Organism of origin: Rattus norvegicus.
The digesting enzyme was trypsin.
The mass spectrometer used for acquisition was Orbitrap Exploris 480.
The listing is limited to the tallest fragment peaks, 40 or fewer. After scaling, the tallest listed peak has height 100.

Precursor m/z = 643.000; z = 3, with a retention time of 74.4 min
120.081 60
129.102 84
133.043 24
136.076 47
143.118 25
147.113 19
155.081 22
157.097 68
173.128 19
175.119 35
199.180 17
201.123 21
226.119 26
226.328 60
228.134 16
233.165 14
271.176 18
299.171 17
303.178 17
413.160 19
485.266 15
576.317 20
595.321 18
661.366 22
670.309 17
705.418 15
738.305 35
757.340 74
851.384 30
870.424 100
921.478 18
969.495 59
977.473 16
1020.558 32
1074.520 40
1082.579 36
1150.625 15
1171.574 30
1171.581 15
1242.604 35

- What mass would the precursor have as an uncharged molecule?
  The calculation (m/z − 1.00728) × 3 returns 1925.978 Da.

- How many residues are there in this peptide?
  Residue count: 18.

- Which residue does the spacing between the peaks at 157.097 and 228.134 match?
  Gap: 71.037 | Match: alanine (A) | Residue mass: 71.037

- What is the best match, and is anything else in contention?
  VGAGLSSLC(cam)LVLSTRPHC(cam)
ID confidence: confident

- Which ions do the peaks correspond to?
  129.102: a2
133.043: C(cam) immonium
157.097: b2
173.128: internal LS-CO
201.123: internal LS
228.134: b3
299.171: internal GAGL
413.160: y3
670.309: y5
757.340: y6
870.424: y7
969.495: y8
1082.579: y9
1242.604: y10

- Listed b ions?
  b2 and b3.

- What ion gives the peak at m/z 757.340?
  m/z 757.340: y6, the last 6 residues (STRPHC), charge 1+.

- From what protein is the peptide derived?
  Putative hydrolase DDAH2 (Ddah2, Q6MG60), residues 268 to 285; it is shared, with other genes numbering 1.